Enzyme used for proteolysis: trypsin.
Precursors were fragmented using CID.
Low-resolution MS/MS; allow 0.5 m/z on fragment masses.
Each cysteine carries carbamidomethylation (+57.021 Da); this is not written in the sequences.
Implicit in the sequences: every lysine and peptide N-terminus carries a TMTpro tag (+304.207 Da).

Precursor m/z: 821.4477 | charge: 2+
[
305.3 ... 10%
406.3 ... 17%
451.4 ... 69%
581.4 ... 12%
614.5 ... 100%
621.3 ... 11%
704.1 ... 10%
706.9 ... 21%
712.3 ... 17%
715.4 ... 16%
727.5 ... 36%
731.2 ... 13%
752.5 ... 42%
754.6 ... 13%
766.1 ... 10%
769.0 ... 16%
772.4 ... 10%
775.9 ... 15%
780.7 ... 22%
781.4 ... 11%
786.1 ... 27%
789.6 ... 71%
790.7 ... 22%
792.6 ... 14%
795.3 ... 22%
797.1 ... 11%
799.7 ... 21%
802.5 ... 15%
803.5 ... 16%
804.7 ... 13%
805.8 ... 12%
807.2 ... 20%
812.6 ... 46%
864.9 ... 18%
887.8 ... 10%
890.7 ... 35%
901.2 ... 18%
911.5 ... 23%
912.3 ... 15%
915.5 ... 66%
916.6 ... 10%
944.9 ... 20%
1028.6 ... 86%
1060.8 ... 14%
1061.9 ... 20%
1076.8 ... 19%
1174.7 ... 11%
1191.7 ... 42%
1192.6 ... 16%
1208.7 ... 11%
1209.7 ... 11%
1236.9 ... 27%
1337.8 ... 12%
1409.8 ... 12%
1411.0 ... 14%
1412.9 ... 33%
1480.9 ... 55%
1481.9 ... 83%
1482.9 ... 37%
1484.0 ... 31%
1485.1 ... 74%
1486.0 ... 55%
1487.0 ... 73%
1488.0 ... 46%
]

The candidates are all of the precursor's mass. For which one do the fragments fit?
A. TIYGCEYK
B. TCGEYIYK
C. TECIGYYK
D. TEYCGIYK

Answer: B
Compare the matched b and y ions: 6 for A, 11 for B, 6 for C and 9 for D.

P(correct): 99%
Peak identities:
ion	m/z
y2	614.5
b6	1028.6
y1	451.4
b5	915.5
parent-H2O^2+	812.6
b4	752.5
b7	1191.7
y3	727.5
y4	890.7
y7	1236.9
y6	1076.8
b1	406.3
b7 13C	1192.6
b5 13C	916.6